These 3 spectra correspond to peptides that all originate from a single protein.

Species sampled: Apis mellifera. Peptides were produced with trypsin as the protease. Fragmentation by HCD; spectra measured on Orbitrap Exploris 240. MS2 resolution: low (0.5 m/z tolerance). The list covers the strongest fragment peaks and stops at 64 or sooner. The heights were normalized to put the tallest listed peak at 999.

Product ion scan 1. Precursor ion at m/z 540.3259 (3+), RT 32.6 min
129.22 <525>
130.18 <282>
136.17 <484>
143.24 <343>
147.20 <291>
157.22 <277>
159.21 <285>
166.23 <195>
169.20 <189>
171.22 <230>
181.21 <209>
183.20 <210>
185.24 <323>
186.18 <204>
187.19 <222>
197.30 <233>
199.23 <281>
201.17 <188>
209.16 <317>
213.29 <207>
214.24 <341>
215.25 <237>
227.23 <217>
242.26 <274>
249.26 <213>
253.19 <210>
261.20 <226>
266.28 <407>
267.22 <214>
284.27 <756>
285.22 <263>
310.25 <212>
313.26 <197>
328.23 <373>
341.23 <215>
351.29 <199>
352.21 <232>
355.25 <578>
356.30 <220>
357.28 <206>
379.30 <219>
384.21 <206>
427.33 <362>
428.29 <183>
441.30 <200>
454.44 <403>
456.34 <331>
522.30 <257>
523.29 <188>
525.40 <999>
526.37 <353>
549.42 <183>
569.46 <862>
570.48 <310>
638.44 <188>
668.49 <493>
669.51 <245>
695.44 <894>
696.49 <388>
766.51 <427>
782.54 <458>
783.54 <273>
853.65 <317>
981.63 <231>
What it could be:
  KLDVIVNAAGIAVAHK (99%)
Annotation: 147.20 (y1), 284.27 (y2), 355.25 (y3), 454.44 (y4), 525.40 (y5), 638.44 (y6), 695.44 (y7), 766.51 (y8), 351.29 (y11^3+), 242.26 (b2), 456.34 (b4), 569.46 (b5), 782.54 (b7), 853.65 (b8), 427.33 (b8^2+), 981.63 (b10), 129.22 (y1-H2O), 266.28 (y2-H2O), 214.24 (a2), 668.49 (b6 or b14^2+), 526.37 (y5 M+1), 570.48 (b5 M+1), 696.49 (y7 M+1), 783.54 (b7 M+1)

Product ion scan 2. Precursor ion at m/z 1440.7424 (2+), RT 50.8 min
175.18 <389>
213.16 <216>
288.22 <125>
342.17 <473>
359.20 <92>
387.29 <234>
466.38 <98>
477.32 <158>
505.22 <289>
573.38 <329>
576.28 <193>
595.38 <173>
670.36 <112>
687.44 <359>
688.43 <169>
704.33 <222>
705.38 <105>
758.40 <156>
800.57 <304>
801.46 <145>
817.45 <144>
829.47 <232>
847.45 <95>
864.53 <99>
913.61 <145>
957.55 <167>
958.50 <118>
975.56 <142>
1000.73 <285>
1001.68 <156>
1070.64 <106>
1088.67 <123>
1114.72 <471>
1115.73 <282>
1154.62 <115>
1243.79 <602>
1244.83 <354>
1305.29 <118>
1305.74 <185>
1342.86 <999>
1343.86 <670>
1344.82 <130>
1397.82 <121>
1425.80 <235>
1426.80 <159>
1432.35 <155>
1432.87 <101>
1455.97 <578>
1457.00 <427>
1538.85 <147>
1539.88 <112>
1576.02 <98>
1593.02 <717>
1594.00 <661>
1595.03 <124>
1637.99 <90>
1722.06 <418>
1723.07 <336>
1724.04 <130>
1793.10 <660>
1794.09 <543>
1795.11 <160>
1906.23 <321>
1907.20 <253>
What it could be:
  LGTPDEYAQLAEHIVENSLLNGEVIR (99%)
Annotation: 175.18 (y1), 288.22 (y2), 387.29 (y3), 573.38 (y5), 687.44 (y6), 800.57 (y7), 913.61 (y8), 1000.73 (y9), 1114.72 (y10), 1243.79 (y11), 1342.86 (y12), 1455.97 (y13), 1593.02 (y14), 1722.06 (y15), 1793.10 (y16), 1906.23 (y17), 1305.29 (y23^2+), 847.45 (b8), 975.56 (b9), 1088.67 (b10), 1425.80 (b13), 1538.85 (b14), 1637.99 (b15), 1576.02 (y14-NH3), 466.38 (b5-H2O), 595.38 (b6-H2O), 758.40 (b7-H2O), 829.47 (b8-H2O), 957.55 (b9-H2O), 1070.64 (b10-H2O), 1397.82 (a13), 688.43 (y6 M+1), 801.46 (y7 M+1), 1001.68 (y9 M+1), 1115.73 (y10 M+1), 1244.83 (y11 M+1), 1343.86 (y12 M+1), 1426.80 (b13 M+1), 1457.00 (y13 M+1), 1539.88 (b14 M+1), 1594.00 (y14 M+1), 1723.07 (y15 M+1), 1794.09 (y16 M+1), 1907.20 (y17 M+1)

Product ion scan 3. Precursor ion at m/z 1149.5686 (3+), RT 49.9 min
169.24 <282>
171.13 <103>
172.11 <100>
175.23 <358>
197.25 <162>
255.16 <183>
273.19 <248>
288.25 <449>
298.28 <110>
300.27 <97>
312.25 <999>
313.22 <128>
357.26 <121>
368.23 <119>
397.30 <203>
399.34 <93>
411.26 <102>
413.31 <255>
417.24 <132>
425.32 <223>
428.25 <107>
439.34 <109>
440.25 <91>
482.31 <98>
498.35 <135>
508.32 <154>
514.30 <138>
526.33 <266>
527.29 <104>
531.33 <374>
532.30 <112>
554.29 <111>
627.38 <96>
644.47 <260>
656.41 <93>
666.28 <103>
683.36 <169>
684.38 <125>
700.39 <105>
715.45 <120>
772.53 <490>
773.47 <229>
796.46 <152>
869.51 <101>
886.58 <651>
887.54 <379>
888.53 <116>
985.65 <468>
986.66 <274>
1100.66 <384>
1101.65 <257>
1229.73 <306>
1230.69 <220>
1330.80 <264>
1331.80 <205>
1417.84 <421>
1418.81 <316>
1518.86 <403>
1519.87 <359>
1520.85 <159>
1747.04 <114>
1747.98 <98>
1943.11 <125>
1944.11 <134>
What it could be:
  GNTIANELGESAVFTPVDITSTEDVNGAINEIR (99%)
Annotation: 175.23 (y1), 288.25 (y2), 417.24 (y3), 531.33 (y4), 644.47 (y5), 715.45 (y6), 772.53 (y7), 886.58 (y8), 985.65 (y9), 1100.66 (y10), 1229.73 (y11), 1330.80 (y12), 1417.84 (y13), 1518.86 (y14), 1747.04 (y16), 1943.11 (y18), 273.19 (b3), 700.39 (b7), 399.34 (y3-H2O), 514.30 (y4-NH3), 627.38 (y5-NH3), 869.51 (y8-NH3), 255.16 (b3-H2O), 368.23 (b4-H2O), 439.34 (b5-H2O), 554.29 (b6-NH3), 683.36 (b7-NH3), 796.46 (b8-NH3), 532.30 (y4 M+1), 773.47 (y7 M+1), 887.54 (y8 M+1), 986.66 (y9 M+1), 1101.65 (y10 M+1), 1230.69 (y11 M+1), 1331.80 (y12 M+1), 1418.81 (y13 M+1), 1519.87 (y14 M+1), 1747.98 (y16 M+1), 1944.11 (y18 M+1)

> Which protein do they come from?
3-hydroxyacyl-CoA dehydrogenase type-2 (725274, A0A7M7G1R7).

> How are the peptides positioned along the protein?
GNTIANELGESAVFTPVDITSTEDVNGAINEIR (40-72), KLDVIVNAAGIAVAHK (77-92), LGTPDEYAQLAEHIVENSLLNGEVIR (220-245).

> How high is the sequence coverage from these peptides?
They cover 75 of 254 residues (30%).